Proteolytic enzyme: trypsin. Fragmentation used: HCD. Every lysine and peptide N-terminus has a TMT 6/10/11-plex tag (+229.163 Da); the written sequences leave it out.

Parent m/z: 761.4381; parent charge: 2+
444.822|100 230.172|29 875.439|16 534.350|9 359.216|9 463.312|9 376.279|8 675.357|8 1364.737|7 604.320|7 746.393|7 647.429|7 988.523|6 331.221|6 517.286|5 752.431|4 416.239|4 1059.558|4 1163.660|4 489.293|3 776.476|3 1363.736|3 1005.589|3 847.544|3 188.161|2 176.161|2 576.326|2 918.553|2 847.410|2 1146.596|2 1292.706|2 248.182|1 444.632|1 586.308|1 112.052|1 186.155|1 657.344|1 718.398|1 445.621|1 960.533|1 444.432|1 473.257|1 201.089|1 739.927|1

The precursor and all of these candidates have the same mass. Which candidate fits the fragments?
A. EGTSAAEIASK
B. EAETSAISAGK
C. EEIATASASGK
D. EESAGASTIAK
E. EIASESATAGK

Candidate A, EGTSAAEIASK. The matched b and y ions number 18 for A, 4 for B, 4 for C, 4 for D and 4 for E.

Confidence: very high
Interpreted peaks:
AE internal: 201.09
tag ion: 230.17
a1: 331.22
b1: 359.22
y1: 376.28
b2: 416.24
y2: 463.31
a3: 489.29
b3: 517.29
y3: 534.35
a4: 576.33
b4-H2O: 586.31
b4: 604.32
y4: 647.43
b5-H2O: 657.34
b5: 675.36
a6: 718.40
b6: 746.39
precursor-H2O 2+: 752.43
y5: 776.48
b7: 875.44
y7: 918.55
a8: 960.53
b8: 988.52
y8: 1005.59
b9: 1059.56
b10: 1146.60
y10: 1163.66